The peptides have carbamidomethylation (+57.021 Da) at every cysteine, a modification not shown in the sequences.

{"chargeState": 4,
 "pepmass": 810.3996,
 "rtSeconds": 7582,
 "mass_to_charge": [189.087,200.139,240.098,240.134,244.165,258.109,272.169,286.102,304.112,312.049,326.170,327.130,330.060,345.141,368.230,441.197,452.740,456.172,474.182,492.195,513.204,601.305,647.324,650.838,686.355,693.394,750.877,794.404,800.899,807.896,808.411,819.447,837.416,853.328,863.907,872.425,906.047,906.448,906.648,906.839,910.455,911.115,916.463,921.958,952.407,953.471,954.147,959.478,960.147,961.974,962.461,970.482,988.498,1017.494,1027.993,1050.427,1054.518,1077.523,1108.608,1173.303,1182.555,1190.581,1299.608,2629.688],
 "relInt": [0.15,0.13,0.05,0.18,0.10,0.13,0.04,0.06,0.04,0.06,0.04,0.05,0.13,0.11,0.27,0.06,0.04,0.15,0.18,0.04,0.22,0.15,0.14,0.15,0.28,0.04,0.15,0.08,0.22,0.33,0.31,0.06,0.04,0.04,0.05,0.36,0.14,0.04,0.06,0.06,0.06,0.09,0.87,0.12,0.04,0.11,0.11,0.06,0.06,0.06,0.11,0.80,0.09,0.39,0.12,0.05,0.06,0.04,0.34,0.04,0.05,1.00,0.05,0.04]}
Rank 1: STSSEPAAKPEVDPVENEAVAPEFTNRNPR - 99%
Modified residues: none
Calculated mass: 3237.5538 Da
Explained intensity: 69%
From protein: Large ribosomal subunit protein uL18m (MRPL18, Q9H0U6)
Protein positions: 25-54
Species: Homo sapiens
Observed mass: 3237.569 Da
Explained peaks:
- y2, 272.169
- y7++, 452.740
- y10++, 601.305
- y11++, 650.838
- y12++, 686.355
- y13++, 750.877
- y14++, 807.896
- y15++, 872.425
- y16++, 921.958
- y17++, 970.482
- y17+++, 647.324
- y18++, 1027.993
- y19++, 1077.523
- y21++, 1190.581
- y25+++, 916.463
- y26+++, 959.478
- y27+++, 988.498
- y28+++, 1017.494
- b2, 189.087
- b5, 492.195
- b13, 1299.608
- y15-NH3++, 863.907
- y17-NH3++, 961.974
- b3-H2O, 258.109
- b4-H2O, 345.141
- b5-H2O, 474.182
- AK internal, 200.139
- PAA internal, 240.134
- SSE-H2O internal, 286.102
- SSE internal, 304.112
- PEV internal, 326.170
- PAAK internal, 368.230
- PEVD internal, 441.197

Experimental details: The sample was prepared from Homo sapiens. Sample details: material: cell lysate tryptic digest; method: 1D RP UHPLC-MS/MS, 480 min gradient. These are HCD spectra.